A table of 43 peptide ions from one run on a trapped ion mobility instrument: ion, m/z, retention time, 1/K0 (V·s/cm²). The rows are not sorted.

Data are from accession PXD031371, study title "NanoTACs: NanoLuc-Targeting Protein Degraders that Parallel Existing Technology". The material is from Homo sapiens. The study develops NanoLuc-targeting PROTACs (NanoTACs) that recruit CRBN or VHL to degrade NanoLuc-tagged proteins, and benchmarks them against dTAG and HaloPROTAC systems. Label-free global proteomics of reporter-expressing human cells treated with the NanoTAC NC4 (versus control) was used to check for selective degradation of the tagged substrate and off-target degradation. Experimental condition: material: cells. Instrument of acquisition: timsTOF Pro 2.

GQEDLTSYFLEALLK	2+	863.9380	115.0	1.069
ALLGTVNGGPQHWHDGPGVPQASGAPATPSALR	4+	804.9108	79.6	1.012
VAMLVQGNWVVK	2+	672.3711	85.1	0.949
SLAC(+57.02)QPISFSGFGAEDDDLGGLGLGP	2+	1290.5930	112.2	1.294
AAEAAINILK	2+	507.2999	62.8	0.838
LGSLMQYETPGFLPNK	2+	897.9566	92.8	1.128
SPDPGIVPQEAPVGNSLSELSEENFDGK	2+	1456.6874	96.7	1.368
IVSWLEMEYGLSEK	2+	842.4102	100.1	1.088
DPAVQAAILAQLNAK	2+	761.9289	92.6	1.087
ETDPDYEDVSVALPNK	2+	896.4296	76.0	1.067
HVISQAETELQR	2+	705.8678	45.9	0.966
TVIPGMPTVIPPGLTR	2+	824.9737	98.3	1.048
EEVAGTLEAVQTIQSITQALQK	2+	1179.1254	111.6	1.286
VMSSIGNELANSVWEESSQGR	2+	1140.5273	94.6	1.207
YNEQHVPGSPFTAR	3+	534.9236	51.6	0.771
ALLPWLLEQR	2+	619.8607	102.1	0.918
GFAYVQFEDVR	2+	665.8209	83.6	0.983
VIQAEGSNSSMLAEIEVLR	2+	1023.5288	97.1	1.169
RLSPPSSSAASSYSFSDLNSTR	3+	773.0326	69.3	0.913
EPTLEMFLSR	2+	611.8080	93.7	0.904
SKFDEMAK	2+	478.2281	18.2	0.789
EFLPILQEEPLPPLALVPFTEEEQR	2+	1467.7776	117.7	1.409
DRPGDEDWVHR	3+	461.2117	40.1	0.747
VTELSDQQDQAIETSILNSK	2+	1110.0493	85.6	1.190
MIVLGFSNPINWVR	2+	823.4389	108.8	1.052
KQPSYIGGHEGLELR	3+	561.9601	50.5	0.862
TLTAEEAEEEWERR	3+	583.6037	65.7	0.851
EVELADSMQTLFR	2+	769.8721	97.5	1.001
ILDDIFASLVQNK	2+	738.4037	105.2	1.017
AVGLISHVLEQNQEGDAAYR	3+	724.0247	77.5	0.925
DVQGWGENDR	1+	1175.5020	44.8	1.505
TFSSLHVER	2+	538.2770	41.3	0.874
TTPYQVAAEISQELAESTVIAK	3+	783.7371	114.1	0.981
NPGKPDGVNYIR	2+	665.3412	40.9	0.946
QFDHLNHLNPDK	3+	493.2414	42.2	0.750
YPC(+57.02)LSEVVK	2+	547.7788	51.5	0.861
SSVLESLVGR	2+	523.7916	78.3	0.832
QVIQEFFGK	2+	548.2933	75.0	0.867
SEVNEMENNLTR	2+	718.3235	57.2	0.944
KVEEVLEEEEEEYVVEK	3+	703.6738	79.4	0.921
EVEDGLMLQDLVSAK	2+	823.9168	95.8	1.059
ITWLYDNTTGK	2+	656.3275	72.7	0.947
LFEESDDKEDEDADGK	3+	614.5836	43.0	0.836